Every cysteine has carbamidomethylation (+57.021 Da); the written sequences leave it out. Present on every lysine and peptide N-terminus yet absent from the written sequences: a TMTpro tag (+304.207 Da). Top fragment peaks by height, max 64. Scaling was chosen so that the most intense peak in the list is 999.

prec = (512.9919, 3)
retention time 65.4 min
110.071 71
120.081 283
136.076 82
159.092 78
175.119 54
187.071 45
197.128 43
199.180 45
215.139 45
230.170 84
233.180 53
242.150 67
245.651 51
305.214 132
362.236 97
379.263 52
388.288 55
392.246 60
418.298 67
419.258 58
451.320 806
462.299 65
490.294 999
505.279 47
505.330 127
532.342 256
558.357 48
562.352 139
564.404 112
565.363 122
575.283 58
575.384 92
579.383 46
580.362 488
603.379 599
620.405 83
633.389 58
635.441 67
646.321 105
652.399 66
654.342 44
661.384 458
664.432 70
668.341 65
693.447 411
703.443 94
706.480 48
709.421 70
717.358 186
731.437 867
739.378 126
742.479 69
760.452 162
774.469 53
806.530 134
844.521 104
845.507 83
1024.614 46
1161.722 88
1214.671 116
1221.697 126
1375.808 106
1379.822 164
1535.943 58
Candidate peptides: {"GQLQILEK": 0.99}
Mods: only the fixed ones
Molecular formula: C57[13C]14H123N13[15N]4O19
Theoretical neutral mass: 1535.9532 Da
Bonds covered: 7 of 7
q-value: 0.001
Species: Rattus norvegicus
Neutral mass: 1535.954 Da
Order not fixed by the main ion series: none
Peak assignments:
242.15  internal QL
305.21  intact tag
362.24  b1
451.32  y1
462.30  a2
490.29  b2
562.35  y2-H2O
575.38  a3
580.36  y2
603.38  b3
693.45  y3
703.44  a4
731.44  b4
806.53  y4
844.52  b5

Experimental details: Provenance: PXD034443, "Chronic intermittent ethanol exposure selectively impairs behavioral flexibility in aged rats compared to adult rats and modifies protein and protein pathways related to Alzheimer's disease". Origin (species): Rattus norvegicus. Experimental condition: material: hippocampus; time: aged (70 weeks old at start); tmt mix: ethanol gavage and water gavage rats; fraction: 9. Protease for the digest: trypsin. Tandem mass spectra were obtained on Q Exactive HF.